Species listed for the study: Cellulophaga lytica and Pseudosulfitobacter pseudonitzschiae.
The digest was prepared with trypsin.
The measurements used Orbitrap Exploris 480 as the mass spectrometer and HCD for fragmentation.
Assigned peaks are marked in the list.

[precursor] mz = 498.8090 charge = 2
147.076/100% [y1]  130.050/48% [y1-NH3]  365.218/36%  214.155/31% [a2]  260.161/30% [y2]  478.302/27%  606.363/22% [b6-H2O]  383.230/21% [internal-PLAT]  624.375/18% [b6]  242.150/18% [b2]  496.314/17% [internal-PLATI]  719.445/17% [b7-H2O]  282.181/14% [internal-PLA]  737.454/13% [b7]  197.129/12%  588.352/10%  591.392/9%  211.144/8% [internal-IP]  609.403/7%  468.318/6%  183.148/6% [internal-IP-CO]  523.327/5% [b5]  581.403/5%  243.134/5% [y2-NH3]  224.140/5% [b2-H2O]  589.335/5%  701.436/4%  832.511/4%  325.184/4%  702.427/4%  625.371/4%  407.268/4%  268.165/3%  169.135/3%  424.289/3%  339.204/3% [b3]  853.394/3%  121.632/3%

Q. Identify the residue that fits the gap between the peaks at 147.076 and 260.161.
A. Measured gap 113.085 versus residue mass 113.084: a match to leucine or isoleucine (L/I).

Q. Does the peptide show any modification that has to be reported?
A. No, there is none to report.

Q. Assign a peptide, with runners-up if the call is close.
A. QIPLATILQ
Confidence in the match: very high, 99%

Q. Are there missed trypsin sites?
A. None.

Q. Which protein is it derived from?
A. Ribose-phosphate pyrophosphokinase (Celly_1697, F0RAW5, Cellulophaga lytica), residues 272 to 280.

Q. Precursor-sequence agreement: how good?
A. Against the calculated m/z of 498.8080, the error is +1.9 ppm.